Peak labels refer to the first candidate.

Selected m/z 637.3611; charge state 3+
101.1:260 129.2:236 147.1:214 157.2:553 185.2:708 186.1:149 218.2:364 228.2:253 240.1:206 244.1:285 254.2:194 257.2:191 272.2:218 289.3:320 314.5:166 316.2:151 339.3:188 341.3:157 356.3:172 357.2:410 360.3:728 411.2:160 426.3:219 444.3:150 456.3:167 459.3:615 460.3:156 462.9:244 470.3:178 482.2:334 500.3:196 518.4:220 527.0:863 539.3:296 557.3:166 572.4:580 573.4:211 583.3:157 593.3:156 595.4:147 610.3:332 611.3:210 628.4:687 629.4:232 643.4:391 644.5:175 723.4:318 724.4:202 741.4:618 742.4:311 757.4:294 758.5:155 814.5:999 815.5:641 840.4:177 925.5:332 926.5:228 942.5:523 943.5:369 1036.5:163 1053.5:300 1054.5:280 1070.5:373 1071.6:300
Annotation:
  147.1 y1
  218.2 y2
  289.3 y3
  360.3 y4
  459.3 y5
  572.4 y6
  643.4 y7
  757.4 y8
  814.5 y9
  942.5 y10
  1070.5 y11
  185.2 b2
  272.2 b3
  500.3 b5
  628.4 b6
  741.4 b7
  840.4 b8
  129.2 y1-H2O
  254.2 b3-H2O
  610.3 b6-H2O
  723.4 b7-H2O
  157.2 a2
  244.1 a3
  460.3 y5 isotope
  573.4 y6 isotope
  629.4 b6 isotope
  644.5 y7 isotope
  742.4 b7 isotope
  758.5 y8 isotope
  815.5 y9 isotope
  943.5 y10 isotope
  1071.6 y11 isotope
Ranking:
  IASLDQLVQQGNALVAAAK | 0.99
Modifications: none
Calculated mass: 1909.0633 Da
Error: -0.9 ppm
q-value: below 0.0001
Protein match: Putative major capsid protein (SPN3US_0075, G5DEG8)
Position in protein: 6-24
Organism: Salmonella phage
Measured neutral mass: 1909.061 Da
Residues the ladder does not order: I1-A2, L4-D5

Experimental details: Biological source: Salmonella phage SPN3US. Conditions of this sample: material: cells; medium: M9CA medium with glucose. The protein sample was treated with trypsin for digestion. Instrument: Orbitrap Fusion Lumos. Low-resolution MS/MS; allow 0.5 m/z on fragment masses.